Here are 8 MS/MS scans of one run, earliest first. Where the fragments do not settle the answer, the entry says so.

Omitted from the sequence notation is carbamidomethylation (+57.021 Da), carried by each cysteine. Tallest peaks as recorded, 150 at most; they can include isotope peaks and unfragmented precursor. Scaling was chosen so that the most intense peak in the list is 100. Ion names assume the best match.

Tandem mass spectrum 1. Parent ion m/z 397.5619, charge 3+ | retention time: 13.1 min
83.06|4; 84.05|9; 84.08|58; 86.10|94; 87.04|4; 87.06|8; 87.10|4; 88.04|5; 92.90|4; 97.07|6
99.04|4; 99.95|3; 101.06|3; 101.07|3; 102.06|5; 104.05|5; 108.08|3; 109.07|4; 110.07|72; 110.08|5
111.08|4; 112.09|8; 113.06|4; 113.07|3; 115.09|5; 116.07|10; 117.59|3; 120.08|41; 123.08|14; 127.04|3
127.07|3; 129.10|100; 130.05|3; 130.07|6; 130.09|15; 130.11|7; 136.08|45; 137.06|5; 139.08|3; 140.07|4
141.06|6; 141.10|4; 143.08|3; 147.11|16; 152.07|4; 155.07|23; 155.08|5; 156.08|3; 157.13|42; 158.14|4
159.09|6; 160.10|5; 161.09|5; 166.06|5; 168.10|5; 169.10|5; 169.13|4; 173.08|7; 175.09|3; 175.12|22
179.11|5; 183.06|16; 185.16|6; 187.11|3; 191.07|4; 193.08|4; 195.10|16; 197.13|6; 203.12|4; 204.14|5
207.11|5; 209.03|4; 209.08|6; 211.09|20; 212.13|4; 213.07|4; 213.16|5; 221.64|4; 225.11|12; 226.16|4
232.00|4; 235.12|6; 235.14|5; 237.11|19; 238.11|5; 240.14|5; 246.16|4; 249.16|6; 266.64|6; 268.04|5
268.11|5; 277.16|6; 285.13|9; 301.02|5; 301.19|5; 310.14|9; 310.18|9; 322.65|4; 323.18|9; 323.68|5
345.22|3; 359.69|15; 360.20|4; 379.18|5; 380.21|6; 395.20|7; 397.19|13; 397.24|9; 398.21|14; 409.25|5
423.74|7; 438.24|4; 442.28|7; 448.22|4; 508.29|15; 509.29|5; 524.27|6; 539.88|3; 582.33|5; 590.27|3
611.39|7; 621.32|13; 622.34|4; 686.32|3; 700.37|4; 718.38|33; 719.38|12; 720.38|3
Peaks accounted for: no ion series assigned
Putative peptide: no peptide assigned

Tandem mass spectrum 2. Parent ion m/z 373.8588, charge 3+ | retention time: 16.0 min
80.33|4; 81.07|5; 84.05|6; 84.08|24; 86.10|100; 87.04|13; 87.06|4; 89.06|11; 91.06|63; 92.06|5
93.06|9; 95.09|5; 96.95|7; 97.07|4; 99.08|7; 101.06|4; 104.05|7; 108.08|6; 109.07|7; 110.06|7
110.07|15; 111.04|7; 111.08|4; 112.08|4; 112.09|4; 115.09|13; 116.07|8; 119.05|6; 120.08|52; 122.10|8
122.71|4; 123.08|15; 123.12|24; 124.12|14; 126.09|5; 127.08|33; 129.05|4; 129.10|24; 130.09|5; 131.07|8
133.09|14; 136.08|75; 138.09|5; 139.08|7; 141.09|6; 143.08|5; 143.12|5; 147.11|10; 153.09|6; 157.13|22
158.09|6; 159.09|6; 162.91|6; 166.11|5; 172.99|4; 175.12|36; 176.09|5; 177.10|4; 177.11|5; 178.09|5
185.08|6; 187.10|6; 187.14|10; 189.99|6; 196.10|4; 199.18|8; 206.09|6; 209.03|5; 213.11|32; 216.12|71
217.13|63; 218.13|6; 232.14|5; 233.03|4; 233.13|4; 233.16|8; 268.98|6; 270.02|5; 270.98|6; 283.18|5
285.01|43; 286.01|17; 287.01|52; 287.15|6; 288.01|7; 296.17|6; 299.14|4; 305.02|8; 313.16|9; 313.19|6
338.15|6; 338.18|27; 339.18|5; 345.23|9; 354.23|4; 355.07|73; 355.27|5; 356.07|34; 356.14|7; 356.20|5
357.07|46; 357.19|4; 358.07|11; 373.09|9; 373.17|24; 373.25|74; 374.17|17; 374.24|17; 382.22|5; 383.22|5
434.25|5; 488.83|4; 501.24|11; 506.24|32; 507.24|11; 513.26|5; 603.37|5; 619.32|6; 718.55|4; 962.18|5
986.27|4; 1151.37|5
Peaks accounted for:
ion	m/z
y1	175.12
y2	338.18
y3	501.24
b4	506.24
b5	619.32
y1-NH3	158.09
b2-NH3	287.15
immonium L/I	86.10
immonium R-NH3	112.09
immonium F	120.08
immonium Y	136.08
y2 M+1	339.18
b4 M+1	507.24
Putative peptide: FRSDLYYR
Conf.: 0.60
Other contenders: none close

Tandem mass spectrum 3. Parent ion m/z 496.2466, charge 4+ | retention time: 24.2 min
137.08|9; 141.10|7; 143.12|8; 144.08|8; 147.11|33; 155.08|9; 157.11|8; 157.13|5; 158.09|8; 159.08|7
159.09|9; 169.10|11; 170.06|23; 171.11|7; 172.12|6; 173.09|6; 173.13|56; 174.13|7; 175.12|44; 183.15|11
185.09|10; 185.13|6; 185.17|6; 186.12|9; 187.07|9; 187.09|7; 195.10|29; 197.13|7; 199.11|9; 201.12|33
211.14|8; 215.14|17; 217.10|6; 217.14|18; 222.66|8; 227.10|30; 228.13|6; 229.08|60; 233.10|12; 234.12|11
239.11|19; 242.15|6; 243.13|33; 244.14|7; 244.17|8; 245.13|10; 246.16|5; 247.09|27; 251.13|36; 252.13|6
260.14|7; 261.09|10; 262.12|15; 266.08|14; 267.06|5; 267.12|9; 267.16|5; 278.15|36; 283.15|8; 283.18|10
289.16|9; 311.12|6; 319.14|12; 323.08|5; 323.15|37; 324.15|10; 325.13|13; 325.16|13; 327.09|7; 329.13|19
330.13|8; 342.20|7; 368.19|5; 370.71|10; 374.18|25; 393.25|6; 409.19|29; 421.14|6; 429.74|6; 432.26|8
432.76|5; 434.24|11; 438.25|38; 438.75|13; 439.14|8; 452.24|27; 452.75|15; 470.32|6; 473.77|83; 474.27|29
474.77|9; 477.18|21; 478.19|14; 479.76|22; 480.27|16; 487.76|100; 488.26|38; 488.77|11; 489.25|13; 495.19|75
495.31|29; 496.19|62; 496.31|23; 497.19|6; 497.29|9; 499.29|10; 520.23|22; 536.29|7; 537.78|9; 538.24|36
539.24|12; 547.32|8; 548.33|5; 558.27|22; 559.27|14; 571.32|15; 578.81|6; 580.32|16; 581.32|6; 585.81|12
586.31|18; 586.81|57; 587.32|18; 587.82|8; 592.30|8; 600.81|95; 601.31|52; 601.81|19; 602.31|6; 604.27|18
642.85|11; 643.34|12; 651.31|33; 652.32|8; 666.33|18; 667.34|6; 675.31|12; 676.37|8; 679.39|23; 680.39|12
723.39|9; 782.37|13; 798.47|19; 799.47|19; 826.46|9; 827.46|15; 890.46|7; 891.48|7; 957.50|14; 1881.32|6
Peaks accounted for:
ion	m/z
y1	147.11
y2	278.15
y3	409.19
y4	538.24
y5	651.31
y6	782.37
b5^2	342.20
b6^2	370.71
b7^2	452.24
b8^2	487.76
b9^2	536.29
b10^2	600.81
b11^2	666.33
y2-H2O	260.14
y4-H2O	520.23
b6-NH3	723.39
b8-NH3	957.50
b10-NH3^2	592.30
internal EMI	374.18
b7^2 M+1	452.75
b8^2 M+1	488.26
b8^2 M+2	488.77
y4 M+1	539.24
b10^2 M+1	601.31
b10^2 M+2	601.81
b10^2 M+3	602.31
Putative peptide: RLREQGYAPEMIEMMK
Conf.: 0.99
Other contenders: none close

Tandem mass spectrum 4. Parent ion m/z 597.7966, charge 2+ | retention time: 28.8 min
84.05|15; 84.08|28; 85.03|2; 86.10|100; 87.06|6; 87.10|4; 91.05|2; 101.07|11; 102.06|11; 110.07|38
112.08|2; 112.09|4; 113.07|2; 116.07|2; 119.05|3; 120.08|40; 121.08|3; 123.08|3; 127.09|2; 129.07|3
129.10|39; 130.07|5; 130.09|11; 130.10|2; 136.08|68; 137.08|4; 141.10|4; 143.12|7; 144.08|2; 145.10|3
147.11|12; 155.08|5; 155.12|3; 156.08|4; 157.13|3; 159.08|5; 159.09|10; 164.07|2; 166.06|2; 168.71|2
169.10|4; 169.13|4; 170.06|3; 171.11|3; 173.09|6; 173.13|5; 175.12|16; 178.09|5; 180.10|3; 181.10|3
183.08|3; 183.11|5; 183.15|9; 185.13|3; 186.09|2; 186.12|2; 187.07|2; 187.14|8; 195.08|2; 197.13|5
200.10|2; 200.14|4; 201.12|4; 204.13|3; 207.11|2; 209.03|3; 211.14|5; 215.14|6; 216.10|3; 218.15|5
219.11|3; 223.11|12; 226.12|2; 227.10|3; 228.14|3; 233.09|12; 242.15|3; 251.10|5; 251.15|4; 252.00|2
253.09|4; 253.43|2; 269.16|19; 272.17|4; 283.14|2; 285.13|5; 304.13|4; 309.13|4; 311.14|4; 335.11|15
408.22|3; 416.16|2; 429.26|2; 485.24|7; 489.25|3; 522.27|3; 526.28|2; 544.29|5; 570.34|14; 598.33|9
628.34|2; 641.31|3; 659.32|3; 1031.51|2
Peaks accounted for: no ion series assigned
Putative peptide: unassigned

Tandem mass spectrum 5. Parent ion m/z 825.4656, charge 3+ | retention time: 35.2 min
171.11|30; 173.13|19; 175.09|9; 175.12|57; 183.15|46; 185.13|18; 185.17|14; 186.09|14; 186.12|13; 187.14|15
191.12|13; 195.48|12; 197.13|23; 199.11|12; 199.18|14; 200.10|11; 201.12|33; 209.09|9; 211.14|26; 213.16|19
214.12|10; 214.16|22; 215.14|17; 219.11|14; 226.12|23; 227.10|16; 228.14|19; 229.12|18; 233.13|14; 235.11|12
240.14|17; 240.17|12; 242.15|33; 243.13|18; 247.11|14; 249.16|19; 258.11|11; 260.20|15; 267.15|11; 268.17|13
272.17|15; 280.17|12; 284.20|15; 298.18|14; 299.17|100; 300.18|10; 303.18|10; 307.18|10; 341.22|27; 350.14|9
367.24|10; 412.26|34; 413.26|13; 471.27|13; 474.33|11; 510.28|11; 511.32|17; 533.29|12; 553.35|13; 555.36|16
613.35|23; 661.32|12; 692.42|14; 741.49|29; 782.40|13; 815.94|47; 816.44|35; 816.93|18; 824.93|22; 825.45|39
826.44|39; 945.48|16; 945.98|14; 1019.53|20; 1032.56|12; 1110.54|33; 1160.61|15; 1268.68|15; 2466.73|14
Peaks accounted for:
ion	m/z
y2	260.20
y3^2	187.14
y4	474.33
y7	741.49
y12	1268.68
b2	171.11
b3	299.17
b4	412.26
b5	511.32
b3 M+1	300.18
b4 M+1	413.26
Putative peptide: AVQLVVGPLSLEGADHM(+15.99)PGITLLK
Conf.: 0.90
Other contenders: none close

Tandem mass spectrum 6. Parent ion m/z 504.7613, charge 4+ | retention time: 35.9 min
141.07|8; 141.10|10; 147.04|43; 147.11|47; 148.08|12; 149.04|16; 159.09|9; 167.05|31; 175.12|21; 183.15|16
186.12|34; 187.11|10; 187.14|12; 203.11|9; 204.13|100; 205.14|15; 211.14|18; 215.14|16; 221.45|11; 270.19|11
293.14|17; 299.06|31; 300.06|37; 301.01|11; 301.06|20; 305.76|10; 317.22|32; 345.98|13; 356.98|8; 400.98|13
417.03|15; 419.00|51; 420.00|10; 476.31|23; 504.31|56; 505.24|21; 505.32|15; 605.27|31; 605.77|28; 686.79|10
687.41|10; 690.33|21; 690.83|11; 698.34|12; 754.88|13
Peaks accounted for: no ion series assigned
Putative peptide: not identified

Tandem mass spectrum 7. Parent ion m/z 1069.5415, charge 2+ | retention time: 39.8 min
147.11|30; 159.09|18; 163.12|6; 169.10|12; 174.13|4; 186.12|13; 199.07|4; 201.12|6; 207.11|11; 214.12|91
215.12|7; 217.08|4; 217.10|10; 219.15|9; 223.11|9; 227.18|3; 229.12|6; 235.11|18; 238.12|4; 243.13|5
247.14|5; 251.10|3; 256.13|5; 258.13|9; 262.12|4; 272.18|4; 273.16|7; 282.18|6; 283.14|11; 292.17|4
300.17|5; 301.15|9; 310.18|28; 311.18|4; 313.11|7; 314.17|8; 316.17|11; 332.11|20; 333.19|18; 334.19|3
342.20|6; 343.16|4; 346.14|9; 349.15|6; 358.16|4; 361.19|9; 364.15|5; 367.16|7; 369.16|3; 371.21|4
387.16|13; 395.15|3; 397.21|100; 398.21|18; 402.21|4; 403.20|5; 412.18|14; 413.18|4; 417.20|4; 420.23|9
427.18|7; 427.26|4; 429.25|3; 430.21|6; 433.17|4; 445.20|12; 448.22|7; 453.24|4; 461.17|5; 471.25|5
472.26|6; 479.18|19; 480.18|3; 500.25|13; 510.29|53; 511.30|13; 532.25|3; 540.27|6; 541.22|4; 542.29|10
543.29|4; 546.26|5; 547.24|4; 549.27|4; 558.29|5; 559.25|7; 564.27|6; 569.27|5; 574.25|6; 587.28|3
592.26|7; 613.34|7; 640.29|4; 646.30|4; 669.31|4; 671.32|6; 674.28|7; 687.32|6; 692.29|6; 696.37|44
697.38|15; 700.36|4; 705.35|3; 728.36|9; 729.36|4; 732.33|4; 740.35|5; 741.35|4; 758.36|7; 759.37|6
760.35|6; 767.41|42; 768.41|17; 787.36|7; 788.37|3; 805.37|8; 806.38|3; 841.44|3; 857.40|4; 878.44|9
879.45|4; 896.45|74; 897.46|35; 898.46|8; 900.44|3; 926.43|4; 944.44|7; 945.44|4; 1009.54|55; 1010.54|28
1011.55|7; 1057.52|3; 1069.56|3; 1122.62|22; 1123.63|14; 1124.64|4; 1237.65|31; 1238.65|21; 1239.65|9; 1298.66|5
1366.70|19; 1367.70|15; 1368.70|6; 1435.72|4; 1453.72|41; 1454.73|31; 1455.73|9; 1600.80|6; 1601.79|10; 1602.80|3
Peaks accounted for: no ion series assigned
Putative peptide: none found

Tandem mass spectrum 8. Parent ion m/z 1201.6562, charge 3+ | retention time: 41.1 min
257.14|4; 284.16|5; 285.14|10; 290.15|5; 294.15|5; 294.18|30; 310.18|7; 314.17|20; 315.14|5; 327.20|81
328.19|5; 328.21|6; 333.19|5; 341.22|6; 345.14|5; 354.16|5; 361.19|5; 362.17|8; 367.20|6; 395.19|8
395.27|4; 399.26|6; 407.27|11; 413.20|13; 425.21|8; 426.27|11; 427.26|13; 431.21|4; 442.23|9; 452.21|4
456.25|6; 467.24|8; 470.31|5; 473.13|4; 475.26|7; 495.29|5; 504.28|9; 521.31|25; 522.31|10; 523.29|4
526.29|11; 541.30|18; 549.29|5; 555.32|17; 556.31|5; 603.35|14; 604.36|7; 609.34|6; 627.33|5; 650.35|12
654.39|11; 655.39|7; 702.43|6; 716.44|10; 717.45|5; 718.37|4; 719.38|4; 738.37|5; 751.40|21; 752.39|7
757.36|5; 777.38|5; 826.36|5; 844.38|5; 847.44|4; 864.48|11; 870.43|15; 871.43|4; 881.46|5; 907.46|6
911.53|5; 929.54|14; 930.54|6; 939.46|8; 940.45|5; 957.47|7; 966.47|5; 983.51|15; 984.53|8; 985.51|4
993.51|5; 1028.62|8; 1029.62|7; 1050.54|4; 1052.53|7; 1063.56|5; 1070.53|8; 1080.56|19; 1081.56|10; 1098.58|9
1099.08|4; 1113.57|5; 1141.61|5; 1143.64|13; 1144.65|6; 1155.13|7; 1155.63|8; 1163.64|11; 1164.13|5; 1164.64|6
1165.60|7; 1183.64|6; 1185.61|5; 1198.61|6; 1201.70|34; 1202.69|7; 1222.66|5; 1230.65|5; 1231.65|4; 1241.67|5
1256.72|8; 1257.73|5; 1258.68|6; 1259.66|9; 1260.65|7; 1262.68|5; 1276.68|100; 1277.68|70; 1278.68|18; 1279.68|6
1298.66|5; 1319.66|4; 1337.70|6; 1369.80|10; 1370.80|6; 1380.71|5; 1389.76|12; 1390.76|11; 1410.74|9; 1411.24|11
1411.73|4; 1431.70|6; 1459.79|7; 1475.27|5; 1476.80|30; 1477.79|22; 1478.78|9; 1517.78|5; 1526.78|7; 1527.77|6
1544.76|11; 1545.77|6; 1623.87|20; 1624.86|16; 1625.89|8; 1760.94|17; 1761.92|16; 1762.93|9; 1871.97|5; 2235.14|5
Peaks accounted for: no ion series assigned
Putative peptide: no reliable match

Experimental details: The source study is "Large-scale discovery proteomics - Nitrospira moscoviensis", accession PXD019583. The sample analysed here came from Nitrospira moscoviensis. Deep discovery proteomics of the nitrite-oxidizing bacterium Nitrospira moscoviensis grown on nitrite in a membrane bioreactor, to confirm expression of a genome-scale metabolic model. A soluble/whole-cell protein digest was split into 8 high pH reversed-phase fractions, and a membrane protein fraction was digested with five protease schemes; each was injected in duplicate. The sample: strain: M-1; genome: NZ_CP011801.1; material: cells; medium: NOB mineral salts medium with nitrite; setting: membrane bioreactor, steady state; extract: membrane protein fraction (DDM solubilised). The sample was digested using trypsin. Instrument | Q Exactive.